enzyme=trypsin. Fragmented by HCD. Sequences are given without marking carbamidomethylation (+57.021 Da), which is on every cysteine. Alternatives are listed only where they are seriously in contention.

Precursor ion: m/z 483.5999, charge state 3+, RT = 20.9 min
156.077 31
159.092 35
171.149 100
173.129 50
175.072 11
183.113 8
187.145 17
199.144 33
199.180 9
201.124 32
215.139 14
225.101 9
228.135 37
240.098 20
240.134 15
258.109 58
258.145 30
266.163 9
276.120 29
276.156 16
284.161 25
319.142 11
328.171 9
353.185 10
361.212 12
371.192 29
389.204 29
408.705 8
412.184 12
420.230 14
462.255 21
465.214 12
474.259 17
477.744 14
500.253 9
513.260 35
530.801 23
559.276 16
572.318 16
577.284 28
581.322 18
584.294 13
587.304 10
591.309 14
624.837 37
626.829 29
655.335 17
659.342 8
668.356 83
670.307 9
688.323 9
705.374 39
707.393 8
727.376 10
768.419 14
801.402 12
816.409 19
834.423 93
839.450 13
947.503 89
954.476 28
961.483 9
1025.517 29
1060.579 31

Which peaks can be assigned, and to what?
* 173.129 = a2
* 175.072 = SS internal
* 183.113 = b2-H2O
* 187.145 = TL-CO internal
* 201.124 = b2
* 215.139 = TL internal
* 258.109 = SST-H2O internal
* 258.145 = y2-H2O
* 276.120 = SST internal
* 276.156 = y2
* 371.192 = b4-H2O
* 389.204 = b4
* 408.705 = y7-H2O(2+)
* 462.255 = y4
* 474.259 = y8(2+)
* 530.801 = y9(2+)
* 559.276 = y5-H2O
* 572.318 = y10-H2O(2+)
* 577.284 = y5
* 581.322 = y10(2+)
* 624.837 = y11(2+)
* 659.342 = y12-H2O(2+)
* 668.356 = y12(2+)
* 705.374 = y6
* 816.409 = y7-H2O
* 834.423 = y7
* 947.503 = y8
* 1060.579 = y9

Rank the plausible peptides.
1. ISSTLIEKDSVEK, 0.99

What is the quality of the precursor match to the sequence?
Compared with the calculated m/z (483.5996), the error amounts to +0.6 ppm.

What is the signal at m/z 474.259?
You are looking at y8(2+) at m/z 474.259, which corresponds to the last 8 residues (IEKDSVEK), charge 2+.